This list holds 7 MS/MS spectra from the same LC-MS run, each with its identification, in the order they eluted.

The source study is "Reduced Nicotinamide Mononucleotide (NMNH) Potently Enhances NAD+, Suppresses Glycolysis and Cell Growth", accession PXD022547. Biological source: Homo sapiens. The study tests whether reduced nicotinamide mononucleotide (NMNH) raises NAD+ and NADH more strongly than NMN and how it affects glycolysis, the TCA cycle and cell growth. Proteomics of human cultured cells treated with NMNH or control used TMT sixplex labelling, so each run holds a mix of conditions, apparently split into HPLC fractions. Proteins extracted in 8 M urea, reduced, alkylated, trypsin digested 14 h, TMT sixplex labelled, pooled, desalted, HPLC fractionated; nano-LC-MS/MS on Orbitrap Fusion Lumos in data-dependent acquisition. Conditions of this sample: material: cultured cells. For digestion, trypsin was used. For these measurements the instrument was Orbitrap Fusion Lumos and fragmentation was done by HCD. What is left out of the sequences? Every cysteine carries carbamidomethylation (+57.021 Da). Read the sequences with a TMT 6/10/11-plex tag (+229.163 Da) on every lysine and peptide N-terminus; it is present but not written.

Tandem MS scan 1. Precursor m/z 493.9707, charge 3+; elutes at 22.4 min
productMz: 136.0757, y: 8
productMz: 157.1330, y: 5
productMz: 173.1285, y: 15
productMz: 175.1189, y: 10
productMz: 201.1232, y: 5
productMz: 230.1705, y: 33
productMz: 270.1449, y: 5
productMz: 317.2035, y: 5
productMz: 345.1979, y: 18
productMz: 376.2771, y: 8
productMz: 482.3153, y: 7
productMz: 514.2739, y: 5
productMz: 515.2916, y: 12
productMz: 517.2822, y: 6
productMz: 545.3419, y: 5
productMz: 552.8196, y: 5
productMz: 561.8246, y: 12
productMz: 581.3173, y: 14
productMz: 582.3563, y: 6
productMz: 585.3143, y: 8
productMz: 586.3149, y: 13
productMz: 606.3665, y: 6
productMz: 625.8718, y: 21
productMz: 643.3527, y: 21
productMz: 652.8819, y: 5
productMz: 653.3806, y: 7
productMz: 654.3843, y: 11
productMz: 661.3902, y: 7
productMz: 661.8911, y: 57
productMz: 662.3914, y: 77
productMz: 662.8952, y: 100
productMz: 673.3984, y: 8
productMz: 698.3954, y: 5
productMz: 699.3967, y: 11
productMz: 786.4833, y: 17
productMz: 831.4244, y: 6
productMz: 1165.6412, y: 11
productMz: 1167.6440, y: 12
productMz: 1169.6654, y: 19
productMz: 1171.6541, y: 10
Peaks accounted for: 376.2771 -> y(1); 606.3665 -> y(3); 482.3153 -> y(4)^2+; 582.3563 -> y(6)^2+; 317.2035 -> b(1); 517.2822 -> b(3); 552.8196 -> b(6)^2+; 230.1705 -> cleaved tag
Peptide candidates: {"SAEKTEK": "90%"}
Precursor mass error: -0.7 ppm
From protein: Thyroid hormone receptor-associated protein 3 (THRAP3, Q9Y2W1)
Precursor neutral mass: 1478.890 Da

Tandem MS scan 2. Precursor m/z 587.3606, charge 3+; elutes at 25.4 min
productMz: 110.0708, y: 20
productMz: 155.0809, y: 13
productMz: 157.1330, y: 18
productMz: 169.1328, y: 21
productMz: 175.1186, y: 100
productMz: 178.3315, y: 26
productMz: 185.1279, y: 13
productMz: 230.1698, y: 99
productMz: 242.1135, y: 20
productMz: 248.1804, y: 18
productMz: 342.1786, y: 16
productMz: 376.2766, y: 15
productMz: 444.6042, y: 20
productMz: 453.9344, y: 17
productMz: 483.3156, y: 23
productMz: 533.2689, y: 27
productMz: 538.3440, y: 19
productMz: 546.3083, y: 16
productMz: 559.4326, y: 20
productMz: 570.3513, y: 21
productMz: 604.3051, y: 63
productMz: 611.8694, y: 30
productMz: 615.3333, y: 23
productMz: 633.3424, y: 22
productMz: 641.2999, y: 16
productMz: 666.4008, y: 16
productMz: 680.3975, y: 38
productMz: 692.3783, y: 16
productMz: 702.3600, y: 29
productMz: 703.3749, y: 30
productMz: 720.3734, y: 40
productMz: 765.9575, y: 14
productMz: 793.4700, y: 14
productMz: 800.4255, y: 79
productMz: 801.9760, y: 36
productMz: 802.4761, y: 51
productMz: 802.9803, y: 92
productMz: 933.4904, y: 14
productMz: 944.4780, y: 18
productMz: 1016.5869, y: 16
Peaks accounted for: 175.1186 -> y(1); 538.3440 -> y(4); 483.3156 -> b(4)^2+; 611.8694 -> b(6)^2+; 680.3975 -> b(7)^2+; 793.4700 -> b(9)^2+; 110.0708 -> immonium H; 230.1698 -> cleaved tag
Peptide candidates: {"IQKHQEHILR": "90%"}
Precursor mass error: -1.3 ppm
From protein: Transcription intermediary factor 1-beta (TRIM28, Q13263)
Precursor neutral mass: 1759.060 Da

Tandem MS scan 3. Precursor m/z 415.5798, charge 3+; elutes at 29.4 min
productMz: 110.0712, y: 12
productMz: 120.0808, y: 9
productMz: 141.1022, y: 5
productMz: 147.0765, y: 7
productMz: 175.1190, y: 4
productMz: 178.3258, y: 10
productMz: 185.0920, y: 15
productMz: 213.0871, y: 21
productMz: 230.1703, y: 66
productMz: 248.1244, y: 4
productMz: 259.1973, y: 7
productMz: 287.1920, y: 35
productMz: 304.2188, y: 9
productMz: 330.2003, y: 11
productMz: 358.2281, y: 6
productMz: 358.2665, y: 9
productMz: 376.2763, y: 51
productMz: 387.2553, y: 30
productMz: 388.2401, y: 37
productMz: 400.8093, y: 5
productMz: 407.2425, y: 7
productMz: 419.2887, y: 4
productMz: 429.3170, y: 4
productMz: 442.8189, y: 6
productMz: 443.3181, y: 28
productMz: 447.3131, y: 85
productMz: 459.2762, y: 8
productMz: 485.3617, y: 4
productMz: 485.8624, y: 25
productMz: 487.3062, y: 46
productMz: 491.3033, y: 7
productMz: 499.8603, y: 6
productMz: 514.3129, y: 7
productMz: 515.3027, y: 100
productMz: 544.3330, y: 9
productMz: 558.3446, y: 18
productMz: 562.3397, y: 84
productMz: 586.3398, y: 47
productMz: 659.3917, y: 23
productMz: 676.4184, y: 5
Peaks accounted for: 376.2763 -> y(1); 447.3131 -> y(2); 562.3397 -> y(3); 659.3917 -> y(4); 330.2003 -> y(4)^2+; 287.1920 -> b(1); 515.3027 -> b(3); 586.3398 -> b(4); 358.2665 -> y(1)-H2O; 544.3330 -> y(3)-H2O; 259.1973 -> a(1); 388.2401 -> a(2); 487.3062 -> a(3); 558.3446 -> a(4); 185.0920 -> int. PD-CO; 213.0871 -> int. PD; 230.1703 -> cleaved tag
Peptide candidates: {"GEVAPDAK": "99%"}
Precursor mass error: -0.2 ppm
From protein: Galectin-1 (LGALS1, P09382)
Precursor neutral mass: 1243.718 Da

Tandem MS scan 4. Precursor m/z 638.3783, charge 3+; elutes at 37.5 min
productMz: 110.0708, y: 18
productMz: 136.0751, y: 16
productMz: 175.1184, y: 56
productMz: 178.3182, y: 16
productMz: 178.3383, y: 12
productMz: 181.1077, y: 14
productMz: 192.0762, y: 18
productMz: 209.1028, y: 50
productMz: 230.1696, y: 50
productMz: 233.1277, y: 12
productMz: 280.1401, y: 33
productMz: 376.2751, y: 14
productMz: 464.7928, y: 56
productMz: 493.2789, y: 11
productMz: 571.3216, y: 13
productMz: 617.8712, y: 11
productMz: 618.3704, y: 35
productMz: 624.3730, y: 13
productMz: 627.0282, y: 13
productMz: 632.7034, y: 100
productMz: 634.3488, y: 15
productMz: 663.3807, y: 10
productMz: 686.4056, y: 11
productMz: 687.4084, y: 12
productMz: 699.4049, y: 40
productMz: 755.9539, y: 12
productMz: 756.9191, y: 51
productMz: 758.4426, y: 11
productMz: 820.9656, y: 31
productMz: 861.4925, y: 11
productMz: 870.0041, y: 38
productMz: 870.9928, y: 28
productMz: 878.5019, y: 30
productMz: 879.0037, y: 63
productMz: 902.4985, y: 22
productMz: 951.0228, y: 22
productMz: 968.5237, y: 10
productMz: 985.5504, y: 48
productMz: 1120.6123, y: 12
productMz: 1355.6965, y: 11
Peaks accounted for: 175.1184 -> y(1); 571.3216 -> y(5); 464.7928 -> y(6)^2+; 985.5504 -> b(6); 493.2789 -> b(6)^2+; 755.9539 -> b(9)^2+; 870.0041 -> b(11)^2+; 968.5237 -> b(6)-NH3; 861.4925 -> b(11)-NH3^2+; 632.7034 -> prec-NH3^3+; 230.1696 -> cleaved tag
Peptide candidates: {"LRLEEDKPAVER": "90%"}
Precursor mass error: -0.9 ppm
From protein: U3 small nucleolar RNA-associated protein 18 homolog (UTP18, Q9Y5J1)
Precursor neutral mass: 1912.113 Da

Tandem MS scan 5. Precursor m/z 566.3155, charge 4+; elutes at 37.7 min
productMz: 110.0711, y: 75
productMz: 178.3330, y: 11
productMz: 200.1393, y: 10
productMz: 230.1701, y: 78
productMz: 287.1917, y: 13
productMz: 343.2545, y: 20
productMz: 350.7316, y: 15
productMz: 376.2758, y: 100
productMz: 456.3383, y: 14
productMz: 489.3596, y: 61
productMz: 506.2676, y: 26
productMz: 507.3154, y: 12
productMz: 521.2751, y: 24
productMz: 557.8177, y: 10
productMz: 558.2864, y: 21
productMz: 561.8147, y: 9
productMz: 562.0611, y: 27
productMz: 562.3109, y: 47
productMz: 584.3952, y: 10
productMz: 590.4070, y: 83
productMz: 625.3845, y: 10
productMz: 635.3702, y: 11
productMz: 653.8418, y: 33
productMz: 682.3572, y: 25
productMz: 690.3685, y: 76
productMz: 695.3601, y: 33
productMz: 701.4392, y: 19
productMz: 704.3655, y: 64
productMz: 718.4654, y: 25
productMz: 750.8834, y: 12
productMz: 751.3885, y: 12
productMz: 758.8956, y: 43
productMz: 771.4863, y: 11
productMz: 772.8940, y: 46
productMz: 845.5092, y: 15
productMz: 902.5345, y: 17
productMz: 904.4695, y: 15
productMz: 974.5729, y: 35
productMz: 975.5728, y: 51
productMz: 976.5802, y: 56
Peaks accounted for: 376.2758 -> y(1); 489.3596 -> y(2); 590.4070 -> y(3); 718.4654 -> y(4); 343.2545 -> b(1); 456.3383 -> b(2); 584.3952 -> b(3); 653.8418 -> b(8)^2+; 704.3655 -> b(9)^2+; 772.8940 -> b(10)^2+; 558.2864 -> b(11)^3+; 287.1917 -> y(3)-NH3^2+; 701.4392 -> y(4)-NH3; 350.7316 -> y(4)-H2O^2+; 695.3601 -> b(9)-H2O^2+; 561.8147 -> prec-H2O^4+; 562.0611 -> prec-NH3^4+; 110.0711 -> immonium H; 230.1701 -> cleaved tag; 562.3109 -> prec-NH3^4+ isotope
Peptide candidates: {"ILQCYRENTHQTLK": "99%"}
Precursor mass error: -1.2 ppm
From protein: MICOS complex subunit MIC19 (CHCHD3, Q9NX63)
Precursor neutral mass: 2261.233 Da

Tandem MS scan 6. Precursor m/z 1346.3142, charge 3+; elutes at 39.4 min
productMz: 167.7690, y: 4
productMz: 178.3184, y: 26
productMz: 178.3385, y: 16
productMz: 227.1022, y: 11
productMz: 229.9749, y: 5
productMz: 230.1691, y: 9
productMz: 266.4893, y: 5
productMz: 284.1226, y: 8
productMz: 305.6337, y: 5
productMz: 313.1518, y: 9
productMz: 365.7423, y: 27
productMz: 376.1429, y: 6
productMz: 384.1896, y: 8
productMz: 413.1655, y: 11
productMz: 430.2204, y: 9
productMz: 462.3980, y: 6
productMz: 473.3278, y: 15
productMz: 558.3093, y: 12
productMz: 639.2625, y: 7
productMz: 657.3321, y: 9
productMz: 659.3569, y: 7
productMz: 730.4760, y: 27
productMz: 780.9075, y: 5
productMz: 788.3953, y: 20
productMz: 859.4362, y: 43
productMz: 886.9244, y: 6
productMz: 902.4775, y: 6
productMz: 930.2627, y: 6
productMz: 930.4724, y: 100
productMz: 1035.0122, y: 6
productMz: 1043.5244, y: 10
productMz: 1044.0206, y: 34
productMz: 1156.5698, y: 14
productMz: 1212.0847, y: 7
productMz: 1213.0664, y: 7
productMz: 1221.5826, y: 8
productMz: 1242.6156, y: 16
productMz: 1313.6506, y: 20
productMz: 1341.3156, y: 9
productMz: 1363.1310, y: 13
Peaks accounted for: 473.3278 -> y(2); 730.4760 -> y(4); 365.7423 -> y(4)^2+; 1043.5244 -> y(17)^2+; 1156.5698 -> y(19)^2+; 558.3093 -> b(3); 659.3569 -> b(4); 788.3953 -> b(5); 859.4362 -> b(6); 930.4724 -> b(7); 1242.6156 -> b(10); 1313.6506 -> b(11); 1035.0122 -> y(17)-NH3^2+; 1212.0847 -> y(20)-H2O^2+; 902.4775 -> a(7); 227.1022 -> int. EP; 284.1226 -> int. PAD; 313.1518 -> int. PSQ; 384.1896 -> int. APSQ; 413.1655 -> int. PADE; 639.2625 -> int. PADEPE; 230.1691 -> cleaved tag
Peptide candidates: {"AQETEAAPSQAPADEPEPESAAAQSQENQDTRPK": "90%"}
Precursor mass error: -2.3 ppm
From protein: Melanoma-associated antigen D2 (MAGED2, Q9UNF1)
Precursor neutral mass: 4035.921 Da

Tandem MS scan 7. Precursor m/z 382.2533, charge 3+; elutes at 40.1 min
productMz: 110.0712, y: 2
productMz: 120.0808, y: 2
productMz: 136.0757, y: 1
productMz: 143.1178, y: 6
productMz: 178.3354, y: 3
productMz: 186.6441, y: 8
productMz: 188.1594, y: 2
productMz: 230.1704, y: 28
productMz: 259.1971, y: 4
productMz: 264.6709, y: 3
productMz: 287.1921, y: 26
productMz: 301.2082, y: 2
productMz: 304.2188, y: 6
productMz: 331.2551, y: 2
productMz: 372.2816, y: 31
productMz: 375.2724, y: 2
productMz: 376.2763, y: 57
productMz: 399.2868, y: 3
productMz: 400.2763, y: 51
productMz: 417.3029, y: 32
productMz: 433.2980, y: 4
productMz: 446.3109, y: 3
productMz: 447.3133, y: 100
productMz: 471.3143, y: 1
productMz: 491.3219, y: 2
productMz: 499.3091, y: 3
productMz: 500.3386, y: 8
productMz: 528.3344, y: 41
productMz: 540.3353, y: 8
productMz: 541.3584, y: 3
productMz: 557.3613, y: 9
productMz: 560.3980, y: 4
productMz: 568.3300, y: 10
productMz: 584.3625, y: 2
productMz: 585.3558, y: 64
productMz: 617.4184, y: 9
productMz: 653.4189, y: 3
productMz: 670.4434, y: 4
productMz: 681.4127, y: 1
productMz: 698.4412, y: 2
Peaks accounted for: 376.2763 -> y(1); 447.3133 -> y(2); 560.3980 -> y(3); 617.4184 -> y(4); 287.1921 -> b(1); 400.2763 -> b(2); 528.3344 -> b(3); 585.3558 -> b(4); 698.4412 -> b(5); 568.3300 -> b(4)-NH3; 681.4127 -> b(5)-NH3; 259.1971 -> a(1); 372.2816 -> a(2); 500.3386 -> a(3); 557.3613 -> a(4); 670.4434 -> a(5); 230.1704 -> cleaved tag
Peptide candidates: {"GIQGLAK": "99%"}
Precursor mass error: -0.1 ppm
From protein: Flap endonuclease 1 (FEN1, P39748)
Precursor neutral mass: 1143.738 Da